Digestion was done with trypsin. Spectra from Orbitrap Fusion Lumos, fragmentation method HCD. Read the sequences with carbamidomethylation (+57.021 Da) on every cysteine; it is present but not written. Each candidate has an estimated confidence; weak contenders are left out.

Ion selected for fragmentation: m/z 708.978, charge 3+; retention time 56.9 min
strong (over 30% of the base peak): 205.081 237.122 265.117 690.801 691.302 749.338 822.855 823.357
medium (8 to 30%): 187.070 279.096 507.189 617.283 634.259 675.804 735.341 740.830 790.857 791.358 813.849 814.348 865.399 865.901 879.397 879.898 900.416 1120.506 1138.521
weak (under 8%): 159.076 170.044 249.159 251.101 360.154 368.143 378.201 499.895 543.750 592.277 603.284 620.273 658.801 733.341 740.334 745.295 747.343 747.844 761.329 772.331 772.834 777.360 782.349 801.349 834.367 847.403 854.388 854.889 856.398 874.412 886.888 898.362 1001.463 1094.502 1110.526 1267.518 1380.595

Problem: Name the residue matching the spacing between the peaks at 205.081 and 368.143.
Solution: The gap is 163.062, which matches tyrosine (Y), residue mass 163.063.

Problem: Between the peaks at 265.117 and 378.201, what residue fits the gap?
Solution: Spacing 113.084 -> leucine or isoleucine (L/I), residue mass 113.084.

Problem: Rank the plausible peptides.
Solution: {"TYLNGDHVTHPDFM(ox)LYDA": "99%"}

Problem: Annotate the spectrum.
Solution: y2 = 205.081 | y3 = 368.143 | b2 = 265.117 | b3 = 378.201 | b7 = 801.349 | b8 = 900.416 | b9 = 1001.463 | b10 = 1138.521 | b12 2+ = 675.804 | b13 2+ = 749.338 | b14 2+ = 822.855 | b15 2+ = 879.397 | y2-H2O = 187.070 | b10-H2O = 1120.506 | b13-H2O 2+ = 740.334 | b13-NH3 2+ = 740.830 | b14-H2O 2+ = 813.849 | b14-NH3 2+ = 814.348 | a2 = 237.122 | a10 = 1110.526 | YD-CO internal = 251.101 | YD internal = 279.096 | PDF internal = 360.154 | PDFM(ox) internal = 507.189 | PDFM(ox)L internal = 620.273 | b14 2+ M+1 = 823.357 | b15 2+ M+1 = 879.898